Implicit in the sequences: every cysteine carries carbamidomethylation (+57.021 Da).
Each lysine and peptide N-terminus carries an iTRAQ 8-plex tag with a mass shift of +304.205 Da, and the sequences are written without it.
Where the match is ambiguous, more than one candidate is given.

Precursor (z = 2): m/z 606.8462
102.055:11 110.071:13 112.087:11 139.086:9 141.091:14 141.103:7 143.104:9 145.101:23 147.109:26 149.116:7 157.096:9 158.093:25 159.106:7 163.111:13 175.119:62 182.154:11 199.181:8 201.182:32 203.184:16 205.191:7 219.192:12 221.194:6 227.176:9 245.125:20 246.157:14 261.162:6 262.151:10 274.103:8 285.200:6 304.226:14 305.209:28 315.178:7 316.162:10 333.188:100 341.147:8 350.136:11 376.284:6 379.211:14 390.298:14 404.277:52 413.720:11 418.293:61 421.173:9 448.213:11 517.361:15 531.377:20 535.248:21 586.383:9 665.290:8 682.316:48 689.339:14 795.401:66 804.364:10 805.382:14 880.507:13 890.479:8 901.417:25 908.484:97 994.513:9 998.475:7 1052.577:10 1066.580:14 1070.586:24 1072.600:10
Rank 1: IIFSDASR (almost certain)
Mods: only the fixed ones; Precursor mass error: -3.2 ppm; Cleavages seen: 7 of 7; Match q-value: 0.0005
Assignments: imm(R-NH3) (112.087), y1-NH3 (158.093), y1 (175.119), y2-NH3 (245.125), internal IF (261.162), y2 (262.151), internal SDA (274.103), y3-H2O (315.178), y3-NH3 (316.162), y3 (333.188), internal FSD (350.136), a1 (390.298), b1 (418.293), internal FSDA (421.173), y4 (448.213), b2 (531.377), y5 (535.248), y6-NH3 (665.290), y6 (682.316), y7 (795.401), b5 (880.507)
Likely interfering peptide: VISESPPDQWEAR, 3+, precursor 606.65. Ions: y2 (246.157), y5 (689.339), y6 (804.364), y7 (901.417), y8 (998.475)

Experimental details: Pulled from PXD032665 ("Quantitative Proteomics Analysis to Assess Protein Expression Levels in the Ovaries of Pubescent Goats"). Species of origin: Capra hircus. Sample conditions: strain: Anhui white goat; material: ovary; itraq mix: prepubertal and pubertal ovaries. The sample was digested using trypsin. MS/MS acquired on Q Exactive HF.